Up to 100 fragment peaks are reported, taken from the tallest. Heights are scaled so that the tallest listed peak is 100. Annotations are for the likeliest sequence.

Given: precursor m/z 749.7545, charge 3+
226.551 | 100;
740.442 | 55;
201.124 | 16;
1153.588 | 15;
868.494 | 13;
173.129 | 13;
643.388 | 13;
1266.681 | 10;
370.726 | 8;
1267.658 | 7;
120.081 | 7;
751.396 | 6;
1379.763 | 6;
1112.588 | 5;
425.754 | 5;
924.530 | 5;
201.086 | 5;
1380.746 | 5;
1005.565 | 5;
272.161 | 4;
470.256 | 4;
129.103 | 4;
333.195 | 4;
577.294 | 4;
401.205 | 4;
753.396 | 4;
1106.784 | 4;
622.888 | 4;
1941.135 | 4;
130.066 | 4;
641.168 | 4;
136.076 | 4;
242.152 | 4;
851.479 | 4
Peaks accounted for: y8 (740.442), b2 (201.124), b11 (1153.588), y9 (868.494), a2 (173.129), y7 (643.388), b12 (1266.681), y8(2+) (370.726), b13 (1379.763), internal-AE (201.086), b3 (272.161), b11(2+) (577.294), b4 (401.205), internal-LQ (242.152), y9-NH3 (851.479)
Proposed sequence: SLAEPDRVVGELLQPGGVAALR, 0.90
PTMs: none | Precursor mass error: +1.5 ppm | Observed mass: 2246.242 Da

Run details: Source species: Fomitopsis pinicola. Proteolytic enzyme: trypsin. For these measurements the instrument was Orbitrap Exploris 480.